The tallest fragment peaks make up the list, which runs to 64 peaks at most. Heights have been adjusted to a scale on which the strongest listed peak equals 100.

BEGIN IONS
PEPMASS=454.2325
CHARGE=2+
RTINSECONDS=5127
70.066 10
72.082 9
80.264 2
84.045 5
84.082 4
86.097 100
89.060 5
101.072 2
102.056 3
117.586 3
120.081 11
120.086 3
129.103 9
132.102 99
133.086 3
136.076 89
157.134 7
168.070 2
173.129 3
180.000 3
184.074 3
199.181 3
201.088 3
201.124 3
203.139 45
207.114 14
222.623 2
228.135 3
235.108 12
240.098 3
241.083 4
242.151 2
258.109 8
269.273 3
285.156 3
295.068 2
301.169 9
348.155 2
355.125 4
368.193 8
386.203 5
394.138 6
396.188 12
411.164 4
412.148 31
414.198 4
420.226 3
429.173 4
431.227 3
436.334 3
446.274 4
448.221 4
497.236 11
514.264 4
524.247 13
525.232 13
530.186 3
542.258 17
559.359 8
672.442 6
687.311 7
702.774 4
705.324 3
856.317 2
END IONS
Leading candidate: QEGGGLYAL
Match probability: 0.99
Modifications: none
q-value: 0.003
Taxon: Homo sapiens
Neutral mass: 906.450 Da
Fragment assignments: immonium E-H2O at 84.045; immonium L/I at 86.097; a1 at 101.072; immonium E at 102.056; y1 at 132.102; immonium Y at 136.076; y2 at 203.139; internal YA-CO at 207.114; internal GGL at 228.135; internal YA at 235.108; b2-H2O at 240.098; b2-NH3 at 241.083; b2 at 258.109; internal GGGL at 285.156; b4-NH3 at 355.125; b5-H2O at 411.164; b5-NH3 at 412.148; b5 at 429.173; a6 at 514.264; b6-H2O at 524.247; b6-NH3 at 525.232; b6 at 542.258; b7-H2O at 687.311; b7 at 705.324

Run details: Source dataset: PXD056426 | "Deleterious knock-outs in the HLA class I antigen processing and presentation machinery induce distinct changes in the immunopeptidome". Biological source: Homo sapiens. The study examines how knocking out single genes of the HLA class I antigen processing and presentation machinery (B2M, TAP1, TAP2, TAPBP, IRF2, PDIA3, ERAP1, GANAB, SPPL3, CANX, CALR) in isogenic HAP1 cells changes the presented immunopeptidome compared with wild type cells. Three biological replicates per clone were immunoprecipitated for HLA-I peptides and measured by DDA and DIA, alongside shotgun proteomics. Sample details: strain: HAP1; material: cultured cells; extract: HLA class I immunopeptides (W6/32 immunoprecipitation). No protease was used to prepare these peptides. For these measurements the instrument was Q Exactive HF and fragmentation was done by HCD.